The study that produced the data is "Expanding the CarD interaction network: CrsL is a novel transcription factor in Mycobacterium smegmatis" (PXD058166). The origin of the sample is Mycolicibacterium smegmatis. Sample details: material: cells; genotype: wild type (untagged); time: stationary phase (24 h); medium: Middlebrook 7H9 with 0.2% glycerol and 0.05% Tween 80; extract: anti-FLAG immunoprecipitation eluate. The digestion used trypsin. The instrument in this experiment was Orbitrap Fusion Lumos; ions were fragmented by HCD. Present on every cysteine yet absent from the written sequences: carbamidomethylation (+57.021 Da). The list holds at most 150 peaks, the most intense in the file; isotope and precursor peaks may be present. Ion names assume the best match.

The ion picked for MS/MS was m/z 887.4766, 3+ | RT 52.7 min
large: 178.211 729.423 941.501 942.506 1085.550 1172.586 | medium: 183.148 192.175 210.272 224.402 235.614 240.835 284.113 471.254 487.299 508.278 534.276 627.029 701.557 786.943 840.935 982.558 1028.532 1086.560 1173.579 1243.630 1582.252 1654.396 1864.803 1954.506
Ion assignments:
941.501  y9
1085.550  y11
942.506  y9 13C
1172.586  y12
729.423  y7
1173.579  y12 13C
1028.532  y10
1243.630  y13
1086.560  y11 13C
487.299  y5
471.254  y9++
508.278  internal PPIEA
534.276  y11-H2O++
Putative peptide: KIPINVCVGPPIEASGSPDELGAALR, probability 0.90
Mods: only the fixed ones; Formula: C116H194N32O37S; Intensity explained: 52%; Source protein: Phospholipid/glycerol acyltransferase (MSMEI_6240, I7GFR2); Protein positions: 167-192; Measured neutral mass: 2659.408 Da; Residues whose order the peaks leave open: K1-E13, P18-D19, E20-L21, G22-R26